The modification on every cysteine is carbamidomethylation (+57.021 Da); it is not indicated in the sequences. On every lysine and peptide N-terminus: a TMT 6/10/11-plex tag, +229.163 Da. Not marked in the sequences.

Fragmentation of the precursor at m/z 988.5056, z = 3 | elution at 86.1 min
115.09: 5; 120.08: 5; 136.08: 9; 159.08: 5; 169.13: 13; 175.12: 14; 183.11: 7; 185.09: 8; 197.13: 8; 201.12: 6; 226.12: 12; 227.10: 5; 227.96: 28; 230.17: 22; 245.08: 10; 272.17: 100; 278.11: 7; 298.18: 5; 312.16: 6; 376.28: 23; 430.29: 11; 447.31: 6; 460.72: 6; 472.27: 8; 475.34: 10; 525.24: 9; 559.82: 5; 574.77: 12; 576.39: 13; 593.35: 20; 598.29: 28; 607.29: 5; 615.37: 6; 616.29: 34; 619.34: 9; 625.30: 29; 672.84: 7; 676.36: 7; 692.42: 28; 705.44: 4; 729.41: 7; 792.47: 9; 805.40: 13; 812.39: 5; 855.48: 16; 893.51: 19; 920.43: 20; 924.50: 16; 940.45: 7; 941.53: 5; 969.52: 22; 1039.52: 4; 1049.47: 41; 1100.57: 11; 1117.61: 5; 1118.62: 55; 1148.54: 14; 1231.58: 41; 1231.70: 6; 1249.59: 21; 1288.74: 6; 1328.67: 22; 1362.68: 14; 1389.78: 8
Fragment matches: 272.17 y2; 692.42 b4; 598.29 y5; 1328.67 b9; 969.52 b6; 230.17 cleaved tag; 593.35 b3; 855.48 b5; 175.12 y1; 1100.57 b7; 430.29 b2; 136.08 Y immonium; 940.45 y8; 312.16 internal DPV; 298.18 internal PVT; 941.53 a6; 812.39 y7; 1039.52 y9
Proposed peptide: TVYVYNMIDPVTGEIVQVDPNDPR
Match probability: 99%
Modifications: only the fixed ones
Cleavages seen: 13 of 23
Protein: Protein 4.1 homolog (cora, Q9V8R9)
Protein's organism: Drosophila melanogaster
Residues whose order the peaks leave open: T1-V2, I8-D9, P10-I15, V18-D19, P20-D22

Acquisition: Taxonomy: Drosophila melanogaster. Experimental condition: material: embryos; time: 18-24 h after egg laying; extract: anti-HA immunoprecipitation; mixed conditions: BRWD3-HA IP and Oregon-R control IP, 3 replicates each. Proteins were subjected to digestion with trypsin. The measurements used Orbitrap Fusion as the mass spectrometer and HCD for fragmentation.